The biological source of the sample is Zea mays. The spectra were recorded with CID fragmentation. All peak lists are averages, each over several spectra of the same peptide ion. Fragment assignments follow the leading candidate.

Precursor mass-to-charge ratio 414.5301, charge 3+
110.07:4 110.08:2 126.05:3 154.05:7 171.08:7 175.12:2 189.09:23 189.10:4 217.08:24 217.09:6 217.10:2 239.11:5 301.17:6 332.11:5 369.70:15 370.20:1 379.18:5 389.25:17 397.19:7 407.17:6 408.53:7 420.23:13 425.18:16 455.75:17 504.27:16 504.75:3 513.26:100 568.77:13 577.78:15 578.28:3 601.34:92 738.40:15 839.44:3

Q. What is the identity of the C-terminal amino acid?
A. The residue is arginine (R).

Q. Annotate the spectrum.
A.
* 175.12 = y1
* 389.25 = y3
* 504.27 = y4
* 601.34 = y5
* 301.17 = y5(2+)
* 738.40 = y6
* 369.70 = y6(2+)
* 839.44 = y7
* 420.23 = y7(2+)
* 455.75 = y8(2+)
* 513.26 = y9(2+)
* 577.78 = y10(2+)
* 217.08 = b2
* 332.11 = b3
* 504.75 = y9-NH3(2+)
* 568.77 = y10-H2O(2+)
* 189.09 = a2
* 408.53 = p-H2O(3+)
* 239.11 = int TH
* 425.18 = int DATH
* 110.07 = imm. H
* 578.28 = y10(2+)+i

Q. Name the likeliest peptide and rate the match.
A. SEDATHPDTIR, secure

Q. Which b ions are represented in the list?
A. b2 and b3.

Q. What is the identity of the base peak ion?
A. mz=513.26; ion=y9(2+); description=the last 9 residues (DATHPDTIR), charge 2+

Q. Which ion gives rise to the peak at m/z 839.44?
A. The peak at m/z 839.44 is y7: the last 7 residues (THPDTIR), charge 1+.

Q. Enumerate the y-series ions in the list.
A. y1, y3, y4, y5, y6, y7, y8, y9 and y10.